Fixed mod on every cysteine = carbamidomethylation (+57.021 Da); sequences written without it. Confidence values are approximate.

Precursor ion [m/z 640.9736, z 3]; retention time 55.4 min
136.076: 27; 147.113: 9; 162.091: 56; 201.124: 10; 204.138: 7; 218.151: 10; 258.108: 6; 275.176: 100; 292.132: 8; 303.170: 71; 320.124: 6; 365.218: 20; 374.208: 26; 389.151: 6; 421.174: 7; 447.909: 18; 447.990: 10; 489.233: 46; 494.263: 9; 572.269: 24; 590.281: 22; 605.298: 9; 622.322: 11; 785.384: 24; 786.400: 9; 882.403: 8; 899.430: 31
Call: (+26)-IYADTFGDINYQEFAK, probability 0.90
Modified residues: an acetaldehyde adduct on the N-terminus | Calculated monoisotopic mass: 1919.8941 Da | Intensity explained: 81% | Observed mass: 1919.899 Da
What each peak is: 136.08 [Imm-Y], 147.11 [y1+], 201.12 [y2-NH3+], 218.15 [y2+], 258.11 [int QE], 275.18 [a2+], 303.17 [b2+], 320.12 [int FGD], 365.22 [y3+], 374.21 [b3+], 421.17 [int YQE], 489.23 [b4+], 494.26 [y4+], 572.27 [b5-H2O+], 590.28 [b5+], 605.30 [y5-NH3+], 622.32 [y5+], 785.38 [y6+], 882.40 [y7-NH3+], 899.43 [y7+]

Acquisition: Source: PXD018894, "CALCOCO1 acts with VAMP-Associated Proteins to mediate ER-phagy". Organism: Homo sapiens. GFP immunoprecipitation (µMACS), SDS-PAGE, in-gel reduction, alkylation and trypsin digestion, C18 tip cleanup; EASY-nLC1000 with 50 cm C18 EASY-Spray column, 50 min gradient; Q Exactive, data-dependent Top10. The sample: strain: Flp-In T-REx HEK293; material: cell lysate; genotype: stable expression of EGFP-CALCOCO1; treatment: bait: EGFP-CALCOCO1; extract: GFP immunoprecipitate. Proteolytic enzyme: trypsin. Which instrument and fragmentation? Q Exactive and HCD.